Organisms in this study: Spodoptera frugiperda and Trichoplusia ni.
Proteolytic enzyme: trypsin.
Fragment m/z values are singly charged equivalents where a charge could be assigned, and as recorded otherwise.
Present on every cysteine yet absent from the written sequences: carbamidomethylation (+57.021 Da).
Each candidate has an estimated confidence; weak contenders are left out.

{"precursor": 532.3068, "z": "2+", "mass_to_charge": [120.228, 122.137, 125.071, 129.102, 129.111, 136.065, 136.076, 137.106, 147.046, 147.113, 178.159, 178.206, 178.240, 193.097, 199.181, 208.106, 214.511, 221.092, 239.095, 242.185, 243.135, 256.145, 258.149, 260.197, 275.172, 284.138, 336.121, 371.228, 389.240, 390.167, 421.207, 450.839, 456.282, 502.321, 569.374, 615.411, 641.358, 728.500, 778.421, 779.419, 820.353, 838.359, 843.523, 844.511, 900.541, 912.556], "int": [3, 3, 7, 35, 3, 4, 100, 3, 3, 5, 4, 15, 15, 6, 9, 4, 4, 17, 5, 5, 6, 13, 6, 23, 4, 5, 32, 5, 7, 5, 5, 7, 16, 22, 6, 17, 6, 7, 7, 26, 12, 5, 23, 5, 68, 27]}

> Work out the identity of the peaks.
147.113 y1, 260.197 y2, 389.240 y3, 502.321 y4, 615.411 y5, 728.500 y6, 843.523 y7, 900.541 y8, 221.092 b2, 336.121 b3, 129.102 y1-H2O, 242.185 y2-H2O, 371.228 y3-H2O, 193.097 a2, 243.135 internal-IE, 136.076 imm Y

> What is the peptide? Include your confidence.
YGDLIIELK
Chance of being right: 99%

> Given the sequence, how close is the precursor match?
The mass error is +2.8 ppm, as the calculated m/z is 532.3053.

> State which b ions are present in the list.
b2 and b3.

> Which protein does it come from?
RNA helicase (LOC113504108, A0A7E5WMR1, Trichoplusia ni), residues 102 to 110.

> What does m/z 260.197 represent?
What appears at m/z 260.197 is y2, namely the last 2 residues (LK), charge 1+.